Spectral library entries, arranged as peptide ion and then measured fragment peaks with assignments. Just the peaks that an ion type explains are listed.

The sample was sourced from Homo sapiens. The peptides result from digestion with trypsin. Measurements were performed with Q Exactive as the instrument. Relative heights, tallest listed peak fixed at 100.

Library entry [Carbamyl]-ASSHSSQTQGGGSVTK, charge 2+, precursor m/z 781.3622
  [130.085, 8] y1-NH3
  [147.112, 20] y1
  [225.098, 12] internal SH
  [230.149, 10] y2-H2O
  [248.160, 48] y2
  [294.120, 7] internal SSH-H2O
  [312.128, 9] internal SSH
  [398.177, 11] a4
  [408.160, 9] b4-H2O
  [426.173, 28] b4
  [434.262, 7] y4
  [470.201, 13] b9-H2O^2+
  [491.281, 7] y5
  [513.207, 14] b5
  [548.307, 12] y6
  [600.233, 9] b6
  [605.328, 32] y7
  [628.304, 14] y13-H2O^2+
  [637.310, 54] y13^2+
  [680.821, 27] y14^2+
  [716.355, 9] y8-NH3
  [724.340, 25] y15^2+
  [772.356, 24] precursor-H2O^2+
  [834.427, 34] y9
  [1049.521, 64] y11
  [1136.549, 100] y12
Probability: 0.90

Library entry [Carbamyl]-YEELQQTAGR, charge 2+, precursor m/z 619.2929
  [136.075, 95] Imm-Y
  [158.092, 10] y1-NH3
  [173.091, 5] internal TA
  [175.118, 9] y1
  [179.081, 88] a1
  [207.076, 68] b1
  [231.096, 6] internal EE-CO
  [232.140, 41] y2
  [242.149, 21] internal LQ
  [259.092, 28] internal EE
  [303.177, 28] y3
  [336.118, 38] b2
  [404.223, 45] y4
  [465.158, 36] b3
  [514.271, 23] y5-H2O
  [532.287, 53] y5
  [643.310, 17] y6-NH3
  [660.338, 100] y6
  [773.426, 77] y7
  [902.467, 80] y8
  [1031.506, 59] y9
Probability: 0.90

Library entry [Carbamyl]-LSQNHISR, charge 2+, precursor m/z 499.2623
  [129.102, 67] a1
  [157.097, 38] b1
  [173.128, 14] internal IS-CO
  [175.119, 38] y1
  [188.102, 3] internal SQ-CO
  [201.123, 6] internal IS
  [216.097, 16] internal SQ
  [252.108, 3] internal NH
  [256.650, 6] y4^2+
  [262.151, 58] y2
  [305.157, 5] y5-NH3^2+
  [313.671, 15] y5^2+
  [365.193, 3] internal NHI
  [369.188, 31] y6-NH3^2+
  [375.234, 47] y3
  [377.701, 6] y6^2+
  [412.210, 13] b7^2+
  [412.705, 20] y7-NH3^2+
  [421.216, 74] y7^2+
  [467.200, 5] internal SQNH
  [490.750, 7] precursor-NH3^2+
  [512.292, 63] y4
  [609.309, 13] y5-NH3
  [626.335, 100] y5
  [737.368, 22] y6-NH3
  [754.393, 49] y6
  [824.400, 28] y7-NH3
  [841.427, 100] y7
Probability: 0.90

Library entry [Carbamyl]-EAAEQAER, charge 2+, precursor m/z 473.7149
  [145.061, 30] a1
  [173.056, 82] b1
  [175.119, 53] y1
  [201.088, 14] internal AE
  [216.097, 10] a2
  [244.092, 40] b2
  [304.160, 11] y2
  [311.135, 6] internal AEQ-H2O
  [315.129, 11] b3
  [329.147, 3] internal AEQ
  [375.198, 20] y3
  [486.231, 12] y4-NH3
  [503.257, 37] y4
  [632.299, 49] y5
  [703.337, 47] y6
  [774.377, 100] y7
Probability: 0.90